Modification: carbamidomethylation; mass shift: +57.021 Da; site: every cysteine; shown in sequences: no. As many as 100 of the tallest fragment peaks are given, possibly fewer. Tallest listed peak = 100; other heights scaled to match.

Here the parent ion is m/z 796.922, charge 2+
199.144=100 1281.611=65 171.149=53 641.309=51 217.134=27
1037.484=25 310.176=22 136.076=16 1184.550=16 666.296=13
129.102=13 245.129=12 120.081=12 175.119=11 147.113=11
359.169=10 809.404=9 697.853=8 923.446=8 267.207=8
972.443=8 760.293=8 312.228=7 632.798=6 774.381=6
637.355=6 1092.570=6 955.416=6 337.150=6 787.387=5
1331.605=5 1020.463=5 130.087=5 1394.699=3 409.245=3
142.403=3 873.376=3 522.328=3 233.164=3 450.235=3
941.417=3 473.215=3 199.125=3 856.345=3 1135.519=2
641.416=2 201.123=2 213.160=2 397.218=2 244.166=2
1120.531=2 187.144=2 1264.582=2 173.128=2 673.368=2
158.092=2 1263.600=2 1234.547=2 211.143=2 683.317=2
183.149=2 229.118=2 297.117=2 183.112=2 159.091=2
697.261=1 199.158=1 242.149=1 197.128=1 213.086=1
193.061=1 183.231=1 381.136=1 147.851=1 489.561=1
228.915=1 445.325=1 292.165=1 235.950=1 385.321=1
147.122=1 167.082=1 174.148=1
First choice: VVIPFNNGDDLVYK
Confidence: 0.99
Alternatives: n/a
Modifications: none
Monoisotopic mass: 1591.8246 Da
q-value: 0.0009
Peak identities: 120.081 = imm. F, 129.102 = y1-H2O, 130.087 = y1-NH3, 136.076 = imm. Y, 147.113 = y1, 171.149 = a2, 183.149 = internal-IP-CO, 199.144 = b2, 201.123 = internal-DL-CO, 211.143 = internal-IP, 213.160 = internal-VI, 217.134 = internal-PF-CO, 229.118 = internal-DL, 245.129 = internal-PF, 292.165 = y2-H2O, 310.176 = y2, 312.228 = b3, 359.169 = internal-PFN, 409.245 = y3, 473.215 = internal-PFNN, 522.328 = y4, 632.798 = y11-NH3^2, 637.355 = y5, 641.309 = y11^2, 697.853 = y12^2, 809.404 = y7, 923.446 = y8, 1020.463 = y9-NH3, 1037.484 = y9, 1184.550 = y10, 1263.600 = y11-H2O, 1264.582 = y11-NH3, 1281.611 = y11, 1394.699 = y12

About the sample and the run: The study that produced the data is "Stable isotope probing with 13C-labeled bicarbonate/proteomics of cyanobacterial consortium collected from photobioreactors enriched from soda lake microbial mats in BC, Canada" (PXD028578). Sample from Phormidium sp. OSCR. The sample: material: cell pellet; treatment: 13C-bicarbonate (2% 13C); setting: stirred photobioreactor, 16:8 h light:dark. Protease for the digest: trypsin. Note that the data were acquired on Q Exactive with HCD fragmentation.